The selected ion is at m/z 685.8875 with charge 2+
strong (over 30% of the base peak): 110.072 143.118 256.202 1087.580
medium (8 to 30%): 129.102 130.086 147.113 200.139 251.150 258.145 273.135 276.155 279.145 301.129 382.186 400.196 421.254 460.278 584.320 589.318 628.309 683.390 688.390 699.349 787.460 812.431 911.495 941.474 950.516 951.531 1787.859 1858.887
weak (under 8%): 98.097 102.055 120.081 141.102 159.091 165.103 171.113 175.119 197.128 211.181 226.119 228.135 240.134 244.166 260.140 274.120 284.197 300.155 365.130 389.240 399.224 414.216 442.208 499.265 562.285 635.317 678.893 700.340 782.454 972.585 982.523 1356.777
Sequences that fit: {"(+57.02)-IIHYVVEALEK": 0.85}
Modifications: carbamidomethylation on the N-terminus; Formula: C64H103N15O18; Monoisotopic mass: 1369.7606 Da; Intensity explained: 69%; Bond coverage: 10 of 10; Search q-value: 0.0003; Taxon: Mus musculus; Precursor neutral mass: 1369.760 Da; Order not shown by the fragments: none
Interpreted peaks: a1 = 143.12 | y9 = 1087.58 | a2 = 256.20 | immonium H = 110.07 | y7 = 787.46 | int HY = 301.13 | y8 = 950.52 | b4 = 584.32 | b3 = 421.25 | y1 = 147.11 | y1-H2O = 129.10 | y2-H2O = 258.15 | y6 = 688.39 | int HY-CO = 273.14 | y4 = 460.28 | y1-NH3 = 130.09 | int HYV = 400.20 | b7 = 911.50 | y5 = 589.32 | b5 = 683.39 | y2 = 276.16 | int IH = 251.15 | int HYVV = 499.27 | int IHY = 414.22 | y3 = 389.24 | b8 = 982.52 | b6 = 782.45 | int VEA = 300.16 | int VVEA = 399.22 | immonium E = 102.06 | b2 = 284.20 | b1 = 171.11

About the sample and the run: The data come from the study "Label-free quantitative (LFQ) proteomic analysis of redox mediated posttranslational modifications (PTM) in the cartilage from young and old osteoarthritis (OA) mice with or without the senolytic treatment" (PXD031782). The sample originates from Mus musculus. The study asks whether intra-articular senolytic treatment (UBX0101, a p53/MDM2 interaction inhibitor) changes oxidative post-translational modifications (advanced glycation and lipoxidation end products) and protein abundance in knee joint cartilage of young and aged mice with surgically induced osteoarthritis. Young (10 week) and aged (19 month) male mice received anterior cruciate ligament transection and then vehicle or UBX0101 injections, and cartilage proteins were analysed by label-free proteomics. Conditions of this sample: strain: C57BL/6; material: knee joint cartilage; health: osteoarthritis (anterior cruciate ligament transection). Protein cleavage by trypsin. Instrument for these spectra: Q Exactive HF.